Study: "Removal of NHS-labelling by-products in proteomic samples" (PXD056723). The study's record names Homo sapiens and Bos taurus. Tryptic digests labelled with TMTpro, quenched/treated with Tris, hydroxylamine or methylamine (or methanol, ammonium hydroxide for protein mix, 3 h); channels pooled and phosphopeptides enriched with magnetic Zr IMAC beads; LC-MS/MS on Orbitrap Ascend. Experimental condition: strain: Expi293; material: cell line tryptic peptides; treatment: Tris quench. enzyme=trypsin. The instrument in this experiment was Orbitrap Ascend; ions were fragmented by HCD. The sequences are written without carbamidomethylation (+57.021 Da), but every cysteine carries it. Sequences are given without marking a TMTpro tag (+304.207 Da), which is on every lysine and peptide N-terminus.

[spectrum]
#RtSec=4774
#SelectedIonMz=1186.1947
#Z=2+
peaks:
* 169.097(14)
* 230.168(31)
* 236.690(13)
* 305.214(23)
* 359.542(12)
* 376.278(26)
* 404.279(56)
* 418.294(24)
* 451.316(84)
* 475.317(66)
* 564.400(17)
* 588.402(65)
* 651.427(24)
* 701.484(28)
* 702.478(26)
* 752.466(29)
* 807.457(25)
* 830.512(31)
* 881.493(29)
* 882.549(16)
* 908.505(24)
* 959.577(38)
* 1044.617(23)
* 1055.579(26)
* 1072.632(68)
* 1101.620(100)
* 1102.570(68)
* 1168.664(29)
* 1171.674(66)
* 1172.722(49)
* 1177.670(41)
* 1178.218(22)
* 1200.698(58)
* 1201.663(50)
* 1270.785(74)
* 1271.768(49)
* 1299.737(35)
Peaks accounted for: {"y1 +K": 451.316, "y2 +L": 564.400, "y3 +S": 651.427, "y9": 1299.737, "b1 +V": 404.279, "b2 +A": 475.317, "b3 +I": 588.402, "b4 +I": 701.484, "b6 +EE": 959.577, "b9 +LVV": 1270.785, "parent-NH3^2+": 1177.670, "intact tag": 305.214}
Peptide call: VAIIEELVVGYETSLK - confident, 99%
PTMs: only the fixed ones
Mass error: -6.7 ppm
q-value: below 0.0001
Neutral mass: 2370.375 Da
Stretches of unproven order: G10-T13